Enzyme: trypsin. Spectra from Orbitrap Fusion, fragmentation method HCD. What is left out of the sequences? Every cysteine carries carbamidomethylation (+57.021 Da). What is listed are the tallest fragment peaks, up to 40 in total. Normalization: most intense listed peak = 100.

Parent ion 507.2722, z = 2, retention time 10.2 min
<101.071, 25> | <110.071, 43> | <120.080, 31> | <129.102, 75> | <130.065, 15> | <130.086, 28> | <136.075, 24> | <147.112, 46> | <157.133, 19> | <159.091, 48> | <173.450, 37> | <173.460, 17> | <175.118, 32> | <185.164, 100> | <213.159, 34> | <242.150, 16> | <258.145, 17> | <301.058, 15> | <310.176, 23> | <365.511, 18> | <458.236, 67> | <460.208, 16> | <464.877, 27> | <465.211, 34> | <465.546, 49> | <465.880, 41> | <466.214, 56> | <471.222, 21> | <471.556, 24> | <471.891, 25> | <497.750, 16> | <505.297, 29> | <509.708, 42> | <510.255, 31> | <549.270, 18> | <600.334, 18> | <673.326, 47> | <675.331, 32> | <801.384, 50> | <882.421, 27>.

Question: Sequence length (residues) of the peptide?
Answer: The peptide has 9 residues.

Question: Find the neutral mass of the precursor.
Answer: 1012.530 Da, the result of (m/z minus 1.00728) times 2.

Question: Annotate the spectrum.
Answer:
mz,ion
175.118,y1 +R
458.236,y4 +PGE
673.326,y6 +SQ
801.384,y7 +Q
213.159,b2 +VL
185.164,a2
101.071,imm Q

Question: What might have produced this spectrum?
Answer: VLQSQPGER - confident, 99%

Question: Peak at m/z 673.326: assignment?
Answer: What appears at m/z 673.326 is y6, namely the last 6 residues (SQPGER), charge 1+.

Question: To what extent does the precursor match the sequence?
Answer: The expected m/z is 507.2724, making the error -0.3 ppm.

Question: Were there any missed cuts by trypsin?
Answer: No, none.